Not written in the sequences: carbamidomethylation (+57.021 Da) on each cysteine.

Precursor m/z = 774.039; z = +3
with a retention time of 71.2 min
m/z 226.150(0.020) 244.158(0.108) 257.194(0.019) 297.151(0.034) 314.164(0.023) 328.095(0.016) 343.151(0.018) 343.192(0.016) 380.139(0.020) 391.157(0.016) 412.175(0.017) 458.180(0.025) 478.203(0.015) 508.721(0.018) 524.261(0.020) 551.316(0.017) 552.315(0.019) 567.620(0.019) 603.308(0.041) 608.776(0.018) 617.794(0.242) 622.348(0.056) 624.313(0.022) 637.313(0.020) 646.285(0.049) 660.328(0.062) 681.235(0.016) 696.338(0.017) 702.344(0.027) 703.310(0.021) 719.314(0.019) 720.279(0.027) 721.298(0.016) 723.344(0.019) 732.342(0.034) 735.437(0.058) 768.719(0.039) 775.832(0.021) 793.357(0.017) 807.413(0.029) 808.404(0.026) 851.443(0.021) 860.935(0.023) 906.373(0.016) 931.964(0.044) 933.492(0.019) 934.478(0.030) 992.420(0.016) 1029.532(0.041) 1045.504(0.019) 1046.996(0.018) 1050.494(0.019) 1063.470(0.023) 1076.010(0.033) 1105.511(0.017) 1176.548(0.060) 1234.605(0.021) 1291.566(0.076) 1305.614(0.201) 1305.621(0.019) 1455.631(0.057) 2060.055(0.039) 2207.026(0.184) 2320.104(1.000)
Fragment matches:
| m/z | ion |
|---|---|
| 551.316 | y4 |
| 622.348 | y5 +A |
| 735.437 | y6 +L |
| 1029.532 | y8 +YM |
| 931.964 | y15²⁺ |
| 1046.996 | y17²⁺ +DD |
| 2207.026 | y19 +GG |
| 458.180 | b5 |
| 720.279 | b7 +FD |
| 1176.548 | b11 |
| 1291.566 | b12 +D |
| 646.285 | b12²⁺ |
| 793.357 | b14²⁺ +YM |
| 257.194 | y2-H2O |
| 719.314 | b13-NH3²⁺ |
| 2320.104 | precursor |
| 391.157 | internal FDQ |
ID: LGGDDFDQKVTDYMLAEFKK (fairly confident)
Modified residues: none
Formula: C104H158N24O34S
Calculated monoisotopic mass: 2319.1093 Da
Backbone bonds with an ion: 9 of 19
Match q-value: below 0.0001
Observed mass: 2319.095 Da
Order not shown by the fragments: F6-D7, Q8-T11, Y13-M14, E17-K20
Apparently also in the isolation window: EIAPSGWFGPFDPK (2+), giving y5 603.308, y6 660.328, y9 1050.494, y12 1305.621

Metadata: Enzyme used for proteolysis: trypsin.